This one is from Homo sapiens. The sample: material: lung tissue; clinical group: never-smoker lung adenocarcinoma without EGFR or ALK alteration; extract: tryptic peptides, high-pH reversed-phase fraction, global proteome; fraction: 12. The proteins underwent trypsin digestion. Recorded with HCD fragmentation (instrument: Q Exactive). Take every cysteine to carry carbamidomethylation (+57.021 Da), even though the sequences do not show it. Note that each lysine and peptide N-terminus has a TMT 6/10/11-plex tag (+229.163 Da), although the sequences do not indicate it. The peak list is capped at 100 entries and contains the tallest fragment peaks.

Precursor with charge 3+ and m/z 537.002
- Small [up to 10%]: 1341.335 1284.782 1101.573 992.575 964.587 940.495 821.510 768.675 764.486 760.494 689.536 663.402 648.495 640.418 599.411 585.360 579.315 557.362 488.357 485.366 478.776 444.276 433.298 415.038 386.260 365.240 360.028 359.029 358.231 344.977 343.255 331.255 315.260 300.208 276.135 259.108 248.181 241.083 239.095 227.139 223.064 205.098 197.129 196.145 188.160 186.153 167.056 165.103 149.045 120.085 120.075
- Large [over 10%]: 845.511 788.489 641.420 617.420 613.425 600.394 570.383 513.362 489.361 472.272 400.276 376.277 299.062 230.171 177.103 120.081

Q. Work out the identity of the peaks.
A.
y1 +K	376.277
y2 +L	489.361
y3 +Q	617.420
y4 +F	764.486
y5 +G	821.510
b1 +L	343.255
b2 +G	400.276
b3 +L	513.362
b4 +G	570.383
b5 +A	641.420
b6 +F	788.489
b7 +G	845.511
b8 +F	992.575
y3-H2O	599.411
y3-NH3	600.394
a1	315.260
a3	485.366
a5	613.425
a6	760.494
a8	964.587
internal FG-CO	177.103
internal FG	205.098
internal FQ	276.135
immonium F	120.081
tag ion	230.171

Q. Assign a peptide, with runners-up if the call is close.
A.
1) LGLGAFGFQLK 99%

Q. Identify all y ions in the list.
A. y1, y2, y3, y4 and y5.

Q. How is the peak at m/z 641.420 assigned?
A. The peak at m/z 641.420 belongs to b5, i.e. the first 5 residues (LGLGA), charge 1+.

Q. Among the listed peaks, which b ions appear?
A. b1, b2, b3, b4, b5, b6, b7 and b8.